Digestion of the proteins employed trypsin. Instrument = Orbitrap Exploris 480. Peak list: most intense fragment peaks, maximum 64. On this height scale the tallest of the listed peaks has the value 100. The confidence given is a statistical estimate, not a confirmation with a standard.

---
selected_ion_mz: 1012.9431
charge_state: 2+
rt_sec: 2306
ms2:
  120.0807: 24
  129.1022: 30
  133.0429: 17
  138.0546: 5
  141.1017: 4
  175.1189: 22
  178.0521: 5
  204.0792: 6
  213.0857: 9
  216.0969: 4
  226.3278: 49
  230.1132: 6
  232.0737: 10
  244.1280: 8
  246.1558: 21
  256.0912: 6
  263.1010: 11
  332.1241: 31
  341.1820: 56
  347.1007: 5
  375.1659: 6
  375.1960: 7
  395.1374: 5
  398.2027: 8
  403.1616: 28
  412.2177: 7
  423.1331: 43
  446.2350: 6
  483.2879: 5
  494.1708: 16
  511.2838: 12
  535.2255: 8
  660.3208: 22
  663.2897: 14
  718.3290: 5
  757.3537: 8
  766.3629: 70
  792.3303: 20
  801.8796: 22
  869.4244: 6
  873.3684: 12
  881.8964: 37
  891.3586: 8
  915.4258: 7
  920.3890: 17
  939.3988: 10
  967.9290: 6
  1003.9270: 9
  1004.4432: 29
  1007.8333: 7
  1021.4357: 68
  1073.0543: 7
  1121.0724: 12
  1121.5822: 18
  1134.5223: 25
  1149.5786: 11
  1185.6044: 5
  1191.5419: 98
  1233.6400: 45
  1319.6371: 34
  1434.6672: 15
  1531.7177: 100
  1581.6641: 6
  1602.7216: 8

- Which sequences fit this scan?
  FDC(+57.02)APDKGITQEQC(+57.02)EAR - 99%

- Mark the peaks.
  - y13, 1531.7177
- y10, 1191.5419
- y13++, 766.3629
- y8, 1021.4357
- int(PDK), 341.1820
- b3, 423.1331
- y15++, 881.8964
- y11, 1319.6371
- b9, 1004.4432
- y9, 1134.5223
- F immonium, 120.0807
- y14++, 801.8796
- y1, 175.1189
- y11++, 660.3208
- y2, 246.1558
- y6, 792.3303
- C(cam) immonium, 133.0429
- y7, 920.3890
- b4, 494.1708
- y12, 1434.6672
- y5, 663.2897
- int(PDKGI), 511.2838
- b2, 263.1010
- int(C(+57.02)A), 232.0737
- int(PD), 213.0857
- y4, 535.2255
- int(DK), 244.1280
- b8, 891.3586
- y13-H2O++, 757.3537
- int(PDKG), 398.2027
- int(APDK), 412.2177
- y3, 375.1960
- int(C(+57.02)A-CO), 204.0792
- int(TQ), 230.1132
- a3, 395.1374
- int(DC(+57.02)A), 347.1007